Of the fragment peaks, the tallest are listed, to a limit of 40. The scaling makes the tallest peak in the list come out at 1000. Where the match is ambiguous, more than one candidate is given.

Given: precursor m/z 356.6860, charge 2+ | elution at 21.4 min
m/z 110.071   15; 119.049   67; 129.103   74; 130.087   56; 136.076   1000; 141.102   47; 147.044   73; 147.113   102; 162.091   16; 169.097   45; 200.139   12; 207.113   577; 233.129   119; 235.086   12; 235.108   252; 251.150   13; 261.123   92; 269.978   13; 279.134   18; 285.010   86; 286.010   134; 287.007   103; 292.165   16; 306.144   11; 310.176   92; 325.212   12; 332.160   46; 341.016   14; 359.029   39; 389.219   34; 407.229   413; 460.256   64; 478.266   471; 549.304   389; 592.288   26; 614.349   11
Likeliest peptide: YAAPYK (99%)
PTMs: none
Explained intensity: 85%
Cleavages seen: 5 of 5
Protein's organism: Homo sapiens
Precursor neutral mass: 711.357 Da
Order not fixed by the main ion series: none
Ion assignments:
- 147.113: y1+
- 310.176: y2+
- 407.229: y3+
- 478.266: y4+
- 549.304: y5+
- 235.108: b2+
- 306.144: b3+
- 129.103: y1-H2O+
- 130.087: y1-NH3+
- 292.165: y2-H2O+
- 389.219: y3-H2O+
- 460.256: y4-H2O+
- 207.113: a2+
- 141.102: int(AP-CO)
- 169.097: int(AP)
- 233.129: int(PY-CO)
- 261.123: int(PY)
- 332.160: int(APY)
- 136.076: immonium Y

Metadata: The sample originates from Homo sapiens. Fragmentation type: HCD.